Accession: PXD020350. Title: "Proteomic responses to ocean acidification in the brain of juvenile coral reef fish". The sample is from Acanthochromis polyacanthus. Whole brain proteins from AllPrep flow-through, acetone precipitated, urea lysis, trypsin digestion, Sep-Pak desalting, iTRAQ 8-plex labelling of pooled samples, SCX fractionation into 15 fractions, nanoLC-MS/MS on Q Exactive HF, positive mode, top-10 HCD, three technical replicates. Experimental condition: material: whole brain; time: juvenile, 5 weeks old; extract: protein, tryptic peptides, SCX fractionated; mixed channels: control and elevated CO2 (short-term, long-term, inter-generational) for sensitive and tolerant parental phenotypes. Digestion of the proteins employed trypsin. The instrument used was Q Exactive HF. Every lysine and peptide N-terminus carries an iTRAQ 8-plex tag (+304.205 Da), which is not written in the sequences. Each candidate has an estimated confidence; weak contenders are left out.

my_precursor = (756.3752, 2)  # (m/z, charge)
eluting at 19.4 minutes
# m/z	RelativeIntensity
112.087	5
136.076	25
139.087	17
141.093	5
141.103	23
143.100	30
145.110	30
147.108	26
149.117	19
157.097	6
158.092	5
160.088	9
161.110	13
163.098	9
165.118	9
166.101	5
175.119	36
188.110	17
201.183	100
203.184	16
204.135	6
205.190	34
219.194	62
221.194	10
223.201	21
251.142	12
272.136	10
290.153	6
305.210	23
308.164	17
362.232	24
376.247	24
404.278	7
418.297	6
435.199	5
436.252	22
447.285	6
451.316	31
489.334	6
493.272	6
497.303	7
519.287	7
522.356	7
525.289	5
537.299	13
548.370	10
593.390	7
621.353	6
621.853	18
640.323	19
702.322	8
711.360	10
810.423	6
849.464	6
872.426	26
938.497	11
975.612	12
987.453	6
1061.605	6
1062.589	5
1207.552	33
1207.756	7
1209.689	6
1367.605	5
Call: GYDAVSYYNR
Reliability: 99%
Mods: only the fixed ones | Formula: C61[13C]7H98N17[15N]O21 | Theoretical neutral mass: 1510.7359 Da | Precursor error: -0.0 ppm | Backbone bonds with an ion: 6 of 9 | Measured neutral mass: 1510.736 Da
Fragment matches: 112.087 [imm R-NH3], 136.076 [imm Y], 158.092 [y1-NH3], 175.119 [y1], 272.136 [y2-NH3], 305.210 [intact tag], 362.232 [b1], 435.199 [y3-NH3], 497.303 [a2], 525.289 [b2], 640.323 [b3], 702.322 [y5], 711.360 [b4], 810.423 [b5], 872.426 [y7], 987.453 [y8]